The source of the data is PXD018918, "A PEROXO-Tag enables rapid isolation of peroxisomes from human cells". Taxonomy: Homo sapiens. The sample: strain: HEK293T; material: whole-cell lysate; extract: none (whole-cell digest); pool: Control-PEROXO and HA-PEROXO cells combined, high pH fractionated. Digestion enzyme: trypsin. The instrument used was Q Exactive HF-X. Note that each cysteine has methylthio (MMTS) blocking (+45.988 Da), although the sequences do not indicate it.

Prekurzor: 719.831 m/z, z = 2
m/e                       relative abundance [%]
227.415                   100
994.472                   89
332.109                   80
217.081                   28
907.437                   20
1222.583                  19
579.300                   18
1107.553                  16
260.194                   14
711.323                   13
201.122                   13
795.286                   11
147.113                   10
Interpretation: TDDLSNDVCAVLK (prob. 0.99)
Molecular formula: C58H99N15O23S2
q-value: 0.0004
Taxon: Homo sapiens
Measured neutral mass: 1437.647 Da
Fragment matches: 147.113 is y1+ | 201.122 is int LS | 217.081 is b2+ | 260.194 is y2+ | 332.109 is b3+ | 579.300 is y5+ | 711.323 is prec-NH3++ | 907.437 is y8+ | 994.472 is y9+ | 1107.553 is y10+ | 1222.583 is y11+